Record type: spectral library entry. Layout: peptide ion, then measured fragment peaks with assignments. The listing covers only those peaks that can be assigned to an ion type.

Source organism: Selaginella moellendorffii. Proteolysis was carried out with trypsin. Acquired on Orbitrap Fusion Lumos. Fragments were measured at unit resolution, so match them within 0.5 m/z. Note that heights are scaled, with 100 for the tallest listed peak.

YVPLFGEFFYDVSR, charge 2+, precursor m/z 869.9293
739.17 100 y12(2+)
786.71 4 y6
933.76 6 y7
953.83 4 b8
954.81 2 b8 isotope
1100.81 3 b9
1119.74 5 y9
1120.80 3 y9 isotope
1263.91 2 b10
1266.75 7 y10
1380.00 3 y11
1477.08 8 y12
Confidence in the match: 0.99

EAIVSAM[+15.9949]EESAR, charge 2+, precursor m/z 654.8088
201.26 3 b2
314.24 9 b3
395.32 10 b4-18
413.44 8 b4
462.41 3 y4
482.41 6 b5-18
498.48 20 y9(2+)
500.37 9 b5
555.10 29 y10(2+)
571.34 5 b6
591.37 7 y5
738.61 10 y6
809.63 28 y7
896.61 100 y8
897.56 34 y8 isotope
995.64 47 y9
996.66 14 y9 isotope
1108.73 5 y10
Confidence in the match: 0.99